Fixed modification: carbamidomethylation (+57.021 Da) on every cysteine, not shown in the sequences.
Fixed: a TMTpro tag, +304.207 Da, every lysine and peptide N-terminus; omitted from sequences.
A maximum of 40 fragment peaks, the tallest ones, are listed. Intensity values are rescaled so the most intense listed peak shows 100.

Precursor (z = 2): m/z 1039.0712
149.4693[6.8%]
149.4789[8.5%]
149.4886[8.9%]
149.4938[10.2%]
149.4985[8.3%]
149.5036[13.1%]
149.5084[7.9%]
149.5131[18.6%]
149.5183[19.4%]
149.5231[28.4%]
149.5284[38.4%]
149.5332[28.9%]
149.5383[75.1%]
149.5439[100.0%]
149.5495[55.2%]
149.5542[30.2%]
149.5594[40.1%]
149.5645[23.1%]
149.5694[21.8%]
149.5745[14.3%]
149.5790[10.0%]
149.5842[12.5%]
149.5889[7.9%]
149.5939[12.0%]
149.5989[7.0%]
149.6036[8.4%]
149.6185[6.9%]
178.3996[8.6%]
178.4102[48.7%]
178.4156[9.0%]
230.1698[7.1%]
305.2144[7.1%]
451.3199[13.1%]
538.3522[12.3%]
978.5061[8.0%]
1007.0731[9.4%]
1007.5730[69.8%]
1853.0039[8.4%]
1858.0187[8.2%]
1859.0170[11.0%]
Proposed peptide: PTSSSVDTM[Oxidation]SLLSK
How sure: low, 60%
Could also be: other [low, 40%]
Annotation: y1 = 451.3199; y2 = 538.3522; b7 = 978.5061; parent-CH4SO^2 = 1007.0731; intact tag = 305.2144

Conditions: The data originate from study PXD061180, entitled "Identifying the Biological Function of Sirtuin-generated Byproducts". Sample organism: Homo sapiens. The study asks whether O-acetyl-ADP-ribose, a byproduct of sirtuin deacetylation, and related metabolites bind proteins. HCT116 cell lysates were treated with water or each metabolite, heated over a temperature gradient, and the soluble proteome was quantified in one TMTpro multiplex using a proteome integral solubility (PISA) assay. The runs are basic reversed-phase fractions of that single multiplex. Recorded for this sample: strain: HCT116; material: cell lysate; extract: soluble fraction after 48-58 °C heat gradient; multiplexed treatments: water control, O-acetyl-ADP-ribose, ADP-ribose, nicotinamide, NAD, AMP (1 mM each). Proteolysis: trypsin. Instrument and fragmentation method: Orbitrap Fusion Lumos, HCD.